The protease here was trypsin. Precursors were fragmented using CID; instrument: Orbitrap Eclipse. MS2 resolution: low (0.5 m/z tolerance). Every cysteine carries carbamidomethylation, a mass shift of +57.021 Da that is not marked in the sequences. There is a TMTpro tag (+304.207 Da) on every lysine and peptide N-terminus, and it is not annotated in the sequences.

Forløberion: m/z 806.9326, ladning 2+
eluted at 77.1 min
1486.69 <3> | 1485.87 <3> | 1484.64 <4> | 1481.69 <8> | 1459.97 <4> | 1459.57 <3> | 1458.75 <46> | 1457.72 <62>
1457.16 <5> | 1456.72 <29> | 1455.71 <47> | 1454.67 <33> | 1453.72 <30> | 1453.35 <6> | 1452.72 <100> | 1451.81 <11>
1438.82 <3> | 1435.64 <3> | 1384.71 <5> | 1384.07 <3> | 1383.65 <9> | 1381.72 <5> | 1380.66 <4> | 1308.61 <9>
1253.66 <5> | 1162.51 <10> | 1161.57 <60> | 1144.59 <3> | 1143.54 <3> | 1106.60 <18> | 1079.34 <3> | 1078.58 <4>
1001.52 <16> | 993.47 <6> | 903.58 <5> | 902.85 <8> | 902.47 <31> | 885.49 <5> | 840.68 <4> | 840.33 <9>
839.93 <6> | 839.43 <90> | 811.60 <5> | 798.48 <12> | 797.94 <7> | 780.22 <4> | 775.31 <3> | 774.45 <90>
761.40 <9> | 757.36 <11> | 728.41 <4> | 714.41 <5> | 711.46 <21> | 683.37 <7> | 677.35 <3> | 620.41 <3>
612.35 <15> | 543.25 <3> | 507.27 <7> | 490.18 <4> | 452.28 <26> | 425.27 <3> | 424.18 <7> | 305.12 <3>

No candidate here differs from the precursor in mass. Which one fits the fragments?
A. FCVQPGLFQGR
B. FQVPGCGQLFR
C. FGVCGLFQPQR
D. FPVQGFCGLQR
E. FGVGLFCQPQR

Answer: A
Matches (b and y ions) = 16 for A, 6 for B, 3 for C, 4 for D and 3 for E.

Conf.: almost certain
What each peak is: y7 (774.45); b4 (839.43); y10 (1161.57); y8 (902.47); b1 (452.28); b3 (711.46); b7 (1106.60); y9 (1001.52); b2 (612.35); y7-NH3 (757.36); y10 13C (1162.51); a3 (683.37); prec-H2O 2+ (797.94); y4 (507.27); b6 (993.47); y8-NH3 (885.49); b9 (1381.72); b8 (1253.66); a7 (1078.58); y4-NH3 (490.18); y10-NH3 (1144.59); y6 (677.35); y5 (620.41); y10-H2O (1143.54); b10 (1438.82); y7 13C (775.31)